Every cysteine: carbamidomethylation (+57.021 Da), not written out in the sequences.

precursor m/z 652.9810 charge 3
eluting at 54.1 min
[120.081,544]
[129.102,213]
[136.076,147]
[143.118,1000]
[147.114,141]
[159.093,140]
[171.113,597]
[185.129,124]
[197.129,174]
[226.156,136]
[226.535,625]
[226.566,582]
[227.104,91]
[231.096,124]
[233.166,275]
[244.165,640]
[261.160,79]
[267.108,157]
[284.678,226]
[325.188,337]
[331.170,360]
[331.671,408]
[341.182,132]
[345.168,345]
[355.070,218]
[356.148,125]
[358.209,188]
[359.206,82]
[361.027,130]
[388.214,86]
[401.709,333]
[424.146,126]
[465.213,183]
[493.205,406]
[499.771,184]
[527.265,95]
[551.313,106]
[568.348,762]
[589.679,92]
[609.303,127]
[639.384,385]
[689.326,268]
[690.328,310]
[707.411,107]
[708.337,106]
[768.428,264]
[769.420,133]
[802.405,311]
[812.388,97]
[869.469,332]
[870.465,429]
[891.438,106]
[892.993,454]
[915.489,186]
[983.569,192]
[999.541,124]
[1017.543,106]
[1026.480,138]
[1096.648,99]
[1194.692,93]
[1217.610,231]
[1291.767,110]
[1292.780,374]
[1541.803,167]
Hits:
1) FIDNAQEIDVDAVAHDGK - 0.90
Modifications: none
Elemental formula: C84H129N23O31
Theoretical neutral mass: 1955.9225 Da
Mass error: -0.7 ppm
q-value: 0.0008
From protein: Ammonium-dependent carbamoyl phosphate synthetase (FOMPIDRAFT_95678, S8FML4)
Measured neutral mass: 1955.921 Da
Order not shown by the fragments: F1-I2, D3-Q6, E7-I8, D9-V10, D11-V13, A14-G17
Assigned peaks:
| m/z | ion |
|---|---|
| 120.081 | imm(F) |
| 690.328 | y13-NH3²⁺ |
| 233.166 | a2 |
| 689.326 | b6 |
| 129.102 | y1-H2O |
| 147.114 | y1 |
| 1026.480 | y10 |
| 609.303 | y6-NH3 |
| 812.388 | y8 |
| 527.265 | y5 |
| 261.160 | b2 |
Looks chimeric with: VAPEEHPVLLTEAPLNPK, 3+, precursor 652.03. Ions: b2 171.113, y2 244.165, y3 358.209, y5 568.348, y6 639.384, y7 768.428, y8 869.469, y12 1291.767

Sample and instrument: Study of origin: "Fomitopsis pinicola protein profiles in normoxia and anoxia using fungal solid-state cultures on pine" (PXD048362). Sample source (organism): Fomitopsis pinicola. Cleaved with trypsin. The measurements were made on Orbitrap Exploris 480.